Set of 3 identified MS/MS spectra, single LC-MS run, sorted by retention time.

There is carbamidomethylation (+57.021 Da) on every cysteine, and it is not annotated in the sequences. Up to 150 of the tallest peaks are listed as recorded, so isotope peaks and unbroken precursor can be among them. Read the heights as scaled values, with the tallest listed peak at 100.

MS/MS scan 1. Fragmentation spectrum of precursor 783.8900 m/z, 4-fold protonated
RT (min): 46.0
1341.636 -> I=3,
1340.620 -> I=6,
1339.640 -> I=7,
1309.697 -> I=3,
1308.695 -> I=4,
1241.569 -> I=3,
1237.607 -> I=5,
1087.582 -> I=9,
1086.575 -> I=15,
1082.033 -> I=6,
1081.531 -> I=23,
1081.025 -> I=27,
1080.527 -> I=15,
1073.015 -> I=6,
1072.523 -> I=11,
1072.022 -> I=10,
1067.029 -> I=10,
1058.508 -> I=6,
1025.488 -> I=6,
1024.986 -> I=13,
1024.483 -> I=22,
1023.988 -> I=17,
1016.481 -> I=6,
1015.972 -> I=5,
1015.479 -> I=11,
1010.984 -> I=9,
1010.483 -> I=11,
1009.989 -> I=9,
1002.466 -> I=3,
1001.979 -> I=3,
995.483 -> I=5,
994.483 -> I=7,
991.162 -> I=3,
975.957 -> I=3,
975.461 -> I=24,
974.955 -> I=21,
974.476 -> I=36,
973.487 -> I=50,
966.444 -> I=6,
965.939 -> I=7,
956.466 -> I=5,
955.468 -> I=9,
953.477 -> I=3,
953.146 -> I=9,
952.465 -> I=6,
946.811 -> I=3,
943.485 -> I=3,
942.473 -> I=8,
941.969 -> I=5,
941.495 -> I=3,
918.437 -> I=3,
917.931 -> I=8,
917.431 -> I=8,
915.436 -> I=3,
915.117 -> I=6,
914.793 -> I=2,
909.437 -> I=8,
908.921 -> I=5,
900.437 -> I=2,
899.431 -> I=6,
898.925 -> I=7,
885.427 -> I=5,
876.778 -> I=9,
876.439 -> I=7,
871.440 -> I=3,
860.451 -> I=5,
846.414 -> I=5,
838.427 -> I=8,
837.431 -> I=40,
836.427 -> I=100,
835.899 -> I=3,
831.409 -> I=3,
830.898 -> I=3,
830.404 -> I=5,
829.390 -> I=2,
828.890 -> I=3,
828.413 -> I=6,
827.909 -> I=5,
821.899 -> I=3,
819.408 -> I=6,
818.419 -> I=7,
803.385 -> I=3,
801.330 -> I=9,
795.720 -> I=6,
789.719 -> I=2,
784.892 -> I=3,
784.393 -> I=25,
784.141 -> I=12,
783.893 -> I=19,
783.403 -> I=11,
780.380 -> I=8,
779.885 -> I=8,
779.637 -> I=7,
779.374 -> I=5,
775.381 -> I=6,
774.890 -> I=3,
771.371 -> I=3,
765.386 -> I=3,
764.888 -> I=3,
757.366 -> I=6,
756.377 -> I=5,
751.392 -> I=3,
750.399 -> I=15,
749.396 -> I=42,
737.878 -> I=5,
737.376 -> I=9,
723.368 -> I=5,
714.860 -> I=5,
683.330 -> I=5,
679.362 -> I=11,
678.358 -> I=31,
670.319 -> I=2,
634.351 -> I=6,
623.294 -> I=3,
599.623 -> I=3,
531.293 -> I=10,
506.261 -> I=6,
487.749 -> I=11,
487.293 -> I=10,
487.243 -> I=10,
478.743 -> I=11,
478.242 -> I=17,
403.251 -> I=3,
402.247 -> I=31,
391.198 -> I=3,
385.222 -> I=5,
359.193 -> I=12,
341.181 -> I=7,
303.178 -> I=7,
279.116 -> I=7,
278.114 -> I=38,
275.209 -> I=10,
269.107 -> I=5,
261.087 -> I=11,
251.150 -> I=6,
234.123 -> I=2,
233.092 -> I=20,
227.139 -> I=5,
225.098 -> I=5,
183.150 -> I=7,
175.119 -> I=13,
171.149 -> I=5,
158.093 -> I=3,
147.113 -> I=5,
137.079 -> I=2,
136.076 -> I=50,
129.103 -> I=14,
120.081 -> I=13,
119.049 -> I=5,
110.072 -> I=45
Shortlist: {"YNLDFWRKNVHMNDNVLHSAFEVGAR": "99%"}
Molecular formula: C140H206N42O39S
From protein: GDP-L-fucose synthase (GFUS, Q13630)
Fragment assignments: {"110.072": "Imm-H", "120.081": "Imm-F", "136.076": "Imm-Y", "137.079": "Imm-Y isotope", "158.093": "y1-NH3", "175.119": "y1", "225.098": "internal HS", "251.150": "internal LH", "261.087": "b2-NH3", "269.107": "internal HM", "278.114": "b2", "279.116": "b2 isotope", "303.178": "y3", "385.222": "y4-NH3", "391.198": "b3", "402.247": "y4", "403.251": "y4 isotope", "478.242": "y9-H2O++", "478.743": "y9-H2O++ isotope", "487.243": "y9++", "487.749": "y9++ isotope", "531.293": "y5", "599.623": "y16+++", "678.358": "y6", "679.362": "y6 isotope", "737.376": "b11++", "737.878": "b11++ isotope", "749.396": "y7", "750.399": "y7 isotope", "756.377": "y14-NH3++", "764.888": "y14++", "765.386": "y14++ isotope", "779.637": "precursor-NH3++++", "779.885": "precursor-NH3++++ isotope", "818.419": "y8-H2O", "819.408": "y8-NH3", "830.404": "y15++", "830.898": "y15++ isotope", "836.427": "y8", "837.431": "y8 isotope", "838.427": "y8 2nd isotope", "876.439": "y22+++", "876.778": "y22+++ isotope", "898.925": "y16++", "899.431": "y16++ isotope", "908.921": "b14-NH3++", "914.793": "y23+++", "917.431": "b14++", "917.931": "b14++ isotope", "918.437": "b14++ 2nd isotope", "955.468": "y9-H2O", "956.466": "y9-H2O isotope", "965.939": "b15-NH3++", "966.444": "b15-NH3++ isotope", "973.487": "y9", "1015.479": "b16-NH3++", "1023.988": "b16++", "1024.483": "b16++ isotope", "1024.986": "b16++ 2nd isotope", "1025.488": "b16++ 3rd isotope", "1072.022": "b17-NH3++", "1072.523": "b17-NH3++ isotope", "1080.527": "b17++", "1081.025": "b17++ isotope", "1081.531": "b17++ 2nd isotope", "1082.033": "b17++ 3rd isotope", "1086.575": "y10", "1087.582": "y10 isotope", "1237.607": "b9"}

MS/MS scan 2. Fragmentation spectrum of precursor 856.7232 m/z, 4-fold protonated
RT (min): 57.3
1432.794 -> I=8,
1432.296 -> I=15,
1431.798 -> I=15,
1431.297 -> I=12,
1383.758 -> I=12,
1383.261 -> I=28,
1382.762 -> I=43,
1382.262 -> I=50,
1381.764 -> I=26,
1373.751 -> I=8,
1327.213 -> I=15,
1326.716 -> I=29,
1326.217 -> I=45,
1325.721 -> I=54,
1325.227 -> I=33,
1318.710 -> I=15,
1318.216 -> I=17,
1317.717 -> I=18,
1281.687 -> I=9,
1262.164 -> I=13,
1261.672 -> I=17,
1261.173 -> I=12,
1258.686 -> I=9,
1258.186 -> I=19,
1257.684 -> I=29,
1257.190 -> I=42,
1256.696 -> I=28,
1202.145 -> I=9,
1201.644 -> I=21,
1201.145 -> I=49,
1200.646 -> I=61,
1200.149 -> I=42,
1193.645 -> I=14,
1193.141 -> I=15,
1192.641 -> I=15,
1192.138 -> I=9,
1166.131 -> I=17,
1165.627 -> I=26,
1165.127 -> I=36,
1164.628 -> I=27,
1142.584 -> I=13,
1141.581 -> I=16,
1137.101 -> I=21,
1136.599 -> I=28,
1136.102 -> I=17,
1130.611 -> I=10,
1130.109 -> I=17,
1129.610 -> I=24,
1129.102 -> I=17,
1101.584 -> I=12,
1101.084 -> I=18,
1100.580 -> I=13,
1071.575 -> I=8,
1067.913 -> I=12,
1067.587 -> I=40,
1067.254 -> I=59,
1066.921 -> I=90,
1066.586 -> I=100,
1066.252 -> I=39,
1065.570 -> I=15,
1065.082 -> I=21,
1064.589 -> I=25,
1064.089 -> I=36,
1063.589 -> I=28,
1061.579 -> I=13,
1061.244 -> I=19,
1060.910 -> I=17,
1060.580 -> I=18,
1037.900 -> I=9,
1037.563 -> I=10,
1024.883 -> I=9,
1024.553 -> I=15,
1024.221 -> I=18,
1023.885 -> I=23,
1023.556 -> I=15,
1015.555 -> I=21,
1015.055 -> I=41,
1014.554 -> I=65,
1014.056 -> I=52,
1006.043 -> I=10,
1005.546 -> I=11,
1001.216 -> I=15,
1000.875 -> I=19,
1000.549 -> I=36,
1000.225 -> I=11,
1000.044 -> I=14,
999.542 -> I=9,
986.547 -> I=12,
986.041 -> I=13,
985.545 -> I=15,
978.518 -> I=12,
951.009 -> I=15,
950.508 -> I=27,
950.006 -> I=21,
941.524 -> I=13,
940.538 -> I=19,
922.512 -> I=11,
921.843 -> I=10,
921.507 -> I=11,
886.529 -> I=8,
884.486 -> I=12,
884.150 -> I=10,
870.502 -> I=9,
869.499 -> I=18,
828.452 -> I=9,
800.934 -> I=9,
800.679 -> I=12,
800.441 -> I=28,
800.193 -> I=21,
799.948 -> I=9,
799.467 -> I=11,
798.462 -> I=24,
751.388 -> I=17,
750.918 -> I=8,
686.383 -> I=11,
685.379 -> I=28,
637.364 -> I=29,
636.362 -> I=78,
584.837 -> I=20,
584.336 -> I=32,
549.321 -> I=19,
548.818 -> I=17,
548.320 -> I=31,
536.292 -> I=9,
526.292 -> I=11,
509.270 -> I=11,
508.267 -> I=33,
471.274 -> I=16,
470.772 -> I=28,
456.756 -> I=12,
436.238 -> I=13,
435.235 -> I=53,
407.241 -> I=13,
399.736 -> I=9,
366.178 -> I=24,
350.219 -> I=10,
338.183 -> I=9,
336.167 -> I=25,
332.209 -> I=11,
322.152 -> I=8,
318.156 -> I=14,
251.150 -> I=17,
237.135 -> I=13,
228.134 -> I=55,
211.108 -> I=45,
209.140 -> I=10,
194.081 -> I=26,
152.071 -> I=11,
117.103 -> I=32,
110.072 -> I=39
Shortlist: {"VQPTHVIHLAAMVGGLFRNIKYNLDFWRK": "99%"}
Molecular formula: C160H247N45O37S
From protein: GDP-L-fucose synthase (GFUS, Q13630)
Fragment assignments: {"110.072": "Imm-H", "211.108": "b2-NH3", "228.134": "b2", "318.156": "internal PTH-H2O", "336.167": "internal PTH", "338.183": "internal THV", "350.219": "internal HVI", "435.235": "internal PTHV", "436.238": "internal PTHV isotope", "456.756": "b8++", "548.320": "internal PTHVI", "549.321": "internal PTHVI isotope", "584.336": "b11++", "584.837": "b11++ isotope", "636.362": "y4", "637.364": "y4 isotope", "685.379": "internal PTHVIH", "686.383": "internal PTHVIH isotope", "751.388": "y5", "800.441": "y20+++", "921.507": "y23+++", "921.843": "y23+++ isotope", "978.518": "y7", "985.545": "y15++", "986.041": "y15++ isotope", "986.547": "y15++ 2nd isotope", "1000.225": "y25+++", "1005.546": "y16-NH3++", "1006.043": "y16-NH3++ isotope", "1014.056": "y16++", "1014.554": "y16++ isotope", "1015.055": "y16++ 2nd isotope", "1015.555": "y16++ 3rd isotope", "1063.589": "y17++", "1064.089": "y17++ isotope", "1064.589": "y17++ 2nd isotope", "1065.082": "y17++ 3rd isotope", "1066.252": "y27+++", "1066.586": "y27+++ isotope", "1066.921": "y27+++ 2nd isotope", "1067.254": "y27+++ 3rd isotope", "1129.102": "y18++", "1129.610": "y18++ isotope", "1130.109": "y18++ 2nd isotope", "1130.611": "y18++ 3rd isotope", "1141.581": "y8", "1142.584": "y8 isotope", "1164.628": "y19++", "1165.127": "y19++ isotope", "1165.627": "y19++ 2nd isotope", "1166.131": "y19++ 3rd isotope", "1200.149": "y20++", "1200.646": "y20++ isotope", "1201.145": "y20++ 2nd isotope", "1201.644": "y20++ 3rd isotope", "1256.696": "y21++", "1257.190": "y21++ isotope", "1257.684": "y21++ 2nd isotope", "1258.186": "y21++ 3rd isotope", "1281.687": "b12-NH3", "1325.227": "y22++", "1325.721": "y22++ isotope", "1326.217": "y22++ 2nd isotope", "1326.716": "y22++ 3rd isotope", "1381.764": "y23++", "1382.262": "y23++ isotope", "1382.762": "y23++ 2nd isotope", "1383.261": "y23++ 3rd isotope", "1431.297": "y24++", "1431.798": "y24++ isotope", "1432.296": "y24++ 2nd isotope", "1432.794": "y24++ 3rd isotope"}

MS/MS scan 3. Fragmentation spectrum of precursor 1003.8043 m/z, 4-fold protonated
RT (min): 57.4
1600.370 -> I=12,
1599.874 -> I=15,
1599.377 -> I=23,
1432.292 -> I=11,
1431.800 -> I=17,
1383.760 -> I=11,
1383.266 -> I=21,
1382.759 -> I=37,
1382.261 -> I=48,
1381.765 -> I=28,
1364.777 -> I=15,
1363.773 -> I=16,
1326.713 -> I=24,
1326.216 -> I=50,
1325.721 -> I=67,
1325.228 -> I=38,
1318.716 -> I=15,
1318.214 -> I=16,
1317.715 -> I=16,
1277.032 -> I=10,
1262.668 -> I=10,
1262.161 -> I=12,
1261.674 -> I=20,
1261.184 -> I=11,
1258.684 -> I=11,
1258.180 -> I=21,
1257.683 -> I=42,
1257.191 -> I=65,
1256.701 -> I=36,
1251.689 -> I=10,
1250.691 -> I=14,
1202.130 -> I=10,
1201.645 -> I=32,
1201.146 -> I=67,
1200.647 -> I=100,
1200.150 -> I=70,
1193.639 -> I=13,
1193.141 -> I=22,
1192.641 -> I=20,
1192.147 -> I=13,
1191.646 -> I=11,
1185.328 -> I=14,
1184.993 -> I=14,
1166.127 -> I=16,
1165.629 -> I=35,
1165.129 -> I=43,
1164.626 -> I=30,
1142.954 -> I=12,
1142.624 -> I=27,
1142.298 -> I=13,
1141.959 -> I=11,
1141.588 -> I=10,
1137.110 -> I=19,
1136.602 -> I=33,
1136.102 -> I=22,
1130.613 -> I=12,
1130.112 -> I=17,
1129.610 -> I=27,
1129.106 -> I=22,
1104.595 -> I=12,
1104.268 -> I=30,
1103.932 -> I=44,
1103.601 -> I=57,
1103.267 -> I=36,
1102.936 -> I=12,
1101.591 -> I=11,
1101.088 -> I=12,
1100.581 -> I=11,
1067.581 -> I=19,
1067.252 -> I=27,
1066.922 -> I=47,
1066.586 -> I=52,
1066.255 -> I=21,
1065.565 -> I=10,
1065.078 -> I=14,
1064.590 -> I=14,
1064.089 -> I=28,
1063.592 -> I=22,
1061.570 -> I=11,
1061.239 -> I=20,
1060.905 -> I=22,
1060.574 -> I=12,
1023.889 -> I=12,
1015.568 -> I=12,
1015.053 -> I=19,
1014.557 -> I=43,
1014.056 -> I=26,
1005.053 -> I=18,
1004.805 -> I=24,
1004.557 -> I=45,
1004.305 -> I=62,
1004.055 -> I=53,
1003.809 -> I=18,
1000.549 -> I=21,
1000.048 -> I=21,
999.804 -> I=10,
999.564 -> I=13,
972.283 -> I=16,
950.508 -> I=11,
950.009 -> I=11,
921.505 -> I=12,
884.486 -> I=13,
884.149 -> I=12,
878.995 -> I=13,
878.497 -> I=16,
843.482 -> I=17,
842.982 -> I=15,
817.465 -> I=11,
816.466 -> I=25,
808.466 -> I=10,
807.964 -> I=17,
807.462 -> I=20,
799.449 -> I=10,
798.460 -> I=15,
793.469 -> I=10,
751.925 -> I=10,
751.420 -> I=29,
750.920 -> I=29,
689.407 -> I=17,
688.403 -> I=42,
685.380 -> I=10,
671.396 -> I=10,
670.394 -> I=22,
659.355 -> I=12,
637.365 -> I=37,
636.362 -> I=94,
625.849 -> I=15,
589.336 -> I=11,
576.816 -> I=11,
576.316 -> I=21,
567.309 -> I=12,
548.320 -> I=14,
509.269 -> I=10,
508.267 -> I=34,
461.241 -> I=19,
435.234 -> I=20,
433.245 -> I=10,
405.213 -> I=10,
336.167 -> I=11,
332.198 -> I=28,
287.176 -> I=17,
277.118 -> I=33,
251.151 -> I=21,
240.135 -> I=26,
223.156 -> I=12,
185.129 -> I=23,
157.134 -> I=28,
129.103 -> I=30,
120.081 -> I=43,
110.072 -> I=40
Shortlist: {"ALFEKVQPTHVIHLAAMVGGLFRNIKYNLDFWRK": "99%"}
Molecular formula: C189H291N51O44S
From protein: GDP-L-fucose synthase (GFUS, Q13630)
Fragment assignments: {"110.072": "Imm-H", "120.081": "Imm-F", "129.103": "y1-H2O", "157.134": "a2", "185.129": "b2", "223.156": "internal IH-CO", "251.151": "internal IH", "277.118": "internal FE", "332.198": "b3", "336.167": "internal PTH", "405.213": "internal FEK", "433.245": "a4", "435.234": "internal PTHV", "461.241": "b4", "548.320": "internal PTHVI", "567.309": "b10-H2O++", "576.316": "b10++", "576.816": "b10++ isotope", "589.336": "b5", "625.849": "b11++", "636.362": "y4", "637.365": "y4 isotope", "670.394": "b6-H2O", "671.396": "b6-H2O isotope", "685.380": "internal PTHVIH", "688.403": "b6", "689.407": "b6 isotope", "750.920": "b13++", "751.420": "b13++ isotope", "751.925": "b13++ 2nd isotope", "798.460": "b7-H2O", "807.462": "b14++", "807.964": "b14++ isotope", "808.466": "b14++ 2nd isotope", "816.466": "b7", "817.465": "b7 isotope", "842.982": "b15++", "843.482": "b15++ isotope", "878.497": "b16++", "878.995": "b16++ isotope", "921.505": "y23+++", "1003.809": "precursor++++", "1004.055": "precursor++++ isotope", "1004.305": "precursor++++ 2nd isotope", "1004.557": "precursor++++ 3rd isotope", "1014.056": "y16++", "1014.557": "b9", "1015.568": "b9 isotope", "1063.592": "y17++", "1064.089": "y17++ isotope", "1064.590": "y17++ 2nd isotope", "1066.255": "y27+++", "1066.586": "y27+++ isotope", "1066.922": "y27+++ 2nd isotope", "1067.252": "y27+++ 3rd isotope", "1129.106": "y18++", "1129.610": "y18++ isotope", "1130.112": "y18++ 2nd isotope", "1130.613": "y18++ 3rd isotope", "1141.588": "y8", "1141.959": "y29+++", "1142.298": "y29+++ isotope", "1142.624": "y29+++ 2nd isotope", "1142.954": "y29+++ 3rd isotope", "1164.626": "y19++", "1165.129": "y19++ isotope", "1165.629": "y19++ 2nd isotope", "1166.127": "y19++ 3rd isotope", "1191.646": "y20-NH3++", "1192.147": "y20-NH3++ isotope", "1192.641": "y20-NH3++ 2nd isotope", "1193.141": "y20-NH3++ 3rd isotope", "1200.150": "y20++", "1200.647": "y20++ isotope", "1201.146": "y20++ 2nd isotope", "1201.645": "y20++ 3rd isotope", "1250.691": "b11", "1251.689": "b11 isotope", "1256.701": "y21++", "1325.228": "y22++", "1325.721": "y22++ isotope", "1326.216": "y22++ 2nd isotope", "1326.713": "y22++ 3rd isotope", "1363.773": "b12", "1364.777": "b12 isotope", "1381.765": "y23++", "1382.261": "y23++ isotope", "1382.759": "y23++ 2nd isotope", "1383.266": "y23++ 3rd isotope"}

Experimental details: Species: Homo sapiens. The sample was digested using trypsin. Fragmentation technique: HCD.